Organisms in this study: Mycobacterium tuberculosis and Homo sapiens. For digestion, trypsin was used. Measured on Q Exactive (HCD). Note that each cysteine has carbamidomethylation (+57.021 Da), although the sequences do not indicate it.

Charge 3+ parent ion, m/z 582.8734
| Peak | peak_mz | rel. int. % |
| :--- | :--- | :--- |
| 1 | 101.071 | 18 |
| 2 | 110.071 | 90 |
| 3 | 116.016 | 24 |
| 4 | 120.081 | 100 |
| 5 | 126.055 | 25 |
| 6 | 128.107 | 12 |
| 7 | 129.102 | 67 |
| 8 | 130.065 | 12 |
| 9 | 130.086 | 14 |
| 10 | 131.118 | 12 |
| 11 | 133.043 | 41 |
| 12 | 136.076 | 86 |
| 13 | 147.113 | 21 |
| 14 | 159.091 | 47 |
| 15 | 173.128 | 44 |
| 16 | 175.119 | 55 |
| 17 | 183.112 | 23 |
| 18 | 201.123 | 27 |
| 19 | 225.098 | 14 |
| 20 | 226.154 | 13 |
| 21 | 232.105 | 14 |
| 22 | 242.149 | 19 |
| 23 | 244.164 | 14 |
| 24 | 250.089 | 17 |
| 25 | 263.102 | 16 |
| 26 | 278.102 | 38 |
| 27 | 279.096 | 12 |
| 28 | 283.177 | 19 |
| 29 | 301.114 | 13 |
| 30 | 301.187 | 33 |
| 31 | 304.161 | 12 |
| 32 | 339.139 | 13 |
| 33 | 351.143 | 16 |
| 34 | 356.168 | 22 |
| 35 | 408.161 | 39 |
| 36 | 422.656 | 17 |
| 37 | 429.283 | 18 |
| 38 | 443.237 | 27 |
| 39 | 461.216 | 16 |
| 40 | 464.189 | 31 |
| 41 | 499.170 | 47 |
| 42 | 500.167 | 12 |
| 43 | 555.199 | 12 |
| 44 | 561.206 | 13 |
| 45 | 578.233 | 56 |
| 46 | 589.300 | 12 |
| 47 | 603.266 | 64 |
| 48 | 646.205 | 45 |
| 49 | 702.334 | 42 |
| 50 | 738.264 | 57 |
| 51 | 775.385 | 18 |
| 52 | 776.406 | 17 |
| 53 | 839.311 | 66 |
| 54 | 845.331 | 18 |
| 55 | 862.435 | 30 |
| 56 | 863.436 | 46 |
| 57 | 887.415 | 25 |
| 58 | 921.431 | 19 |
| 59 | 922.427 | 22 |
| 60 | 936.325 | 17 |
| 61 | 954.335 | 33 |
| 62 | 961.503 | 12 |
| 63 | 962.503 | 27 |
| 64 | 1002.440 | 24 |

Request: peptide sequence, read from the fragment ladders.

The 3+ precursor ion, m/z 582.8734, has neutral mass 1745.598 Da.

Stepping through the y ions from the C-terminus, beginning from water plus a proton (19.018):
y1 175.119: +156.101 = R
y2 304.161: +129.042 = E
y3 464.189: +160.028 = C(+57.02)
y4 578.233: +114.044 = N
y5 738.264: +160.031 = C(+57.02)
y6 839.311: +101.047 = T
y7 954.335: +115.024 = D
Gap between the last y ion and the whole peptide (MH+): 792.27 = residues not identified by this step

b ladder from the N-terminus, baseline proton = 1.007:
b2 225.098: +224.091 = maybe H + S; order not shown
b3 339.139: +114.041 = N
b4 499.170: +160.031 = C(+57.02)
b5 646.205: +147.035 = M(+15.99)

b 646.205 plus y 954.335 differs from the neutral mass plus two protons by 147.07 = F

These steps get as far as [224.091]NCM[Oxidation]FDTCNCER, leaving the gaps open.

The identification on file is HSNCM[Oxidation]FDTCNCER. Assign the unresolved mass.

224.091 Da is HS, whose residues add up to 224.091.
Calculated mass 1745.601 Da; observed 1745.598 Da.

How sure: confident
Fragment matches: imm(F) = 120.081, imm(H) = 110.071, y_6 = 839.311, y_5 = 738.264, y_4 = 578.233, y_1 = 175.119, b_4 = 499.170, b_5 = 646.205, imm(C(cam)) = 133.043, y_7 = 954.335, y_3 = 464.189, b_4(2+) = 250.089, y_7-18 = 936.325, b_2 = 225.098, y_4-17 = 561.206, b_3 = 339.139, y_2 = 304.161